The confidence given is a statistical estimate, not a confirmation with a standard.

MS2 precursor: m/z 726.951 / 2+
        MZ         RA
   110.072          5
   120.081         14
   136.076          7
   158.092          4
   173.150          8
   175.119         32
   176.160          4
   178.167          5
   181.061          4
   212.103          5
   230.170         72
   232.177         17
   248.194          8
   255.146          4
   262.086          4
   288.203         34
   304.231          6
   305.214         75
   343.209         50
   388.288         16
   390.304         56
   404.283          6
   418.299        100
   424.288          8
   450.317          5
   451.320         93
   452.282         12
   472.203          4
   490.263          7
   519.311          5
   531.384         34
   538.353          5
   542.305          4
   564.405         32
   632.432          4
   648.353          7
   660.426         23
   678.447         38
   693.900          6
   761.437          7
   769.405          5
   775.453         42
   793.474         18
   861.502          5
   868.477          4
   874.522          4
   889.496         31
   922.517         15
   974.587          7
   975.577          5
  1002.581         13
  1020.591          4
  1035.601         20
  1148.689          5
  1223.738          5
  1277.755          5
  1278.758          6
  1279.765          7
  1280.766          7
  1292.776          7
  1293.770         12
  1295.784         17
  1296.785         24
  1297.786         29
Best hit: [+304.2071]-ILEDNLK[+304.2071]
Chance of being right: 99%
Alternative assignments: none
Mods: a TMTpro tag on the N-terminus and a TMTpro tag on K7; Chemical formula: C53[13C]14H115N11[15N]4O19; Explained intensity: 54%; Backbone bonds with an ion: 6 of 6; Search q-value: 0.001; From protein: ABC transporter E family member 2 (ABCE2, Q8LPJ4); Residues: 159-165; Species: Arabidopsis thaliana; Observed mass: 1451.887 Da
Assignments:
- b1+, 418.299
- y1+, 451.320
- whole tag, 305.214
- a1+, 390.304
- b4+, 775.453
- y3+, 678.447
- b2+, 531.384
- y2+, 564.405
- b5+, 889.496
- b3+, 660.426
- y6+, 1035.601
- y4+, 793.474
- y5+, 922.517
- b6+, 1002.581
- a6+, 974.587
- a5+, 861.502
- internal LEDN, 472.203
- a3+, 632.432

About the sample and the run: The biological source of the sample is Arabidopsis thaliana. Sample conditions: material: seedlings; medium: MS solid medium. Protein cleavage by trypsin. Spectra were recorded on Q Exactive HF using HCD fragmentation.